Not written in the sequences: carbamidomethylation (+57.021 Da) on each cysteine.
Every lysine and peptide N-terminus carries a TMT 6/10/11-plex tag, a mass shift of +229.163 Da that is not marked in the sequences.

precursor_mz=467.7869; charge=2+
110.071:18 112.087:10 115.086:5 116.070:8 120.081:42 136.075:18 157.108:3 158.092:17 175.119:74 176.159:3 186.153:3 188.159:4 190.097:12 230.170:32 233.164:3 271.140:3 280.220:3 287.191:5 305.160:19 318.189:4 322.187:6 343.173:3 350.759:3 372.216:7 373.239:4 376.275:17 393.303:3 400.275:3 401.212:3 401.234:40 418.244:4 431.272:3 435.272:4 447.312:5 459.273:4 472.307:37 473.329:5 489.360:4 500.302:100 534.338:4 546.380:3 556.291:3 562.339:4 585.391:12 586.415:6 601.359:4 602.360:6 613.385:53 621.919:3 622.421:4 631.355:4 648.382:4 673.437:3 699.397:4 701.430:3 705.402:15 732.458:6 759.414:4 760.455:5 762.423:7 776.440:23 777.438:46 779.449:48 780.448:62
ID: GLAAAFR (confidence 90%)
Modified residues: only the fixed ones
Calculated mass: 933.5599 Da
Measured neutral mass: 933.559 Da
Order not shown by the fragments: none
Annotated peaks: 112.087 is Imm-R-NH3, 120.081 is Imm-F, 157.108 is y1-H2O, 158.092 is y1-NH3, 175.119 is y1, 230.170 is intact tag, 287.191 is b1, 305.160 is y2-NH3, 322.187 is y2, 400.275 is b2, 459.273 is precursor-NH3²⁺, 585.391 is a5, 613.385 is b5, 631.355 is y6-NH3, 648.382 is y6, 732.458 is a6, 760.455 is b6

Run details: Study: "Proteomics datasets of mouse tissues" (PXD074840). Sample organism: Mus musculus. Sample details: strain: C57BL/6N; sex: male and female mixed in TMT set. The proteins underwent trypsin digestion. Instrument: Orbitrap Exploris 240, HCD.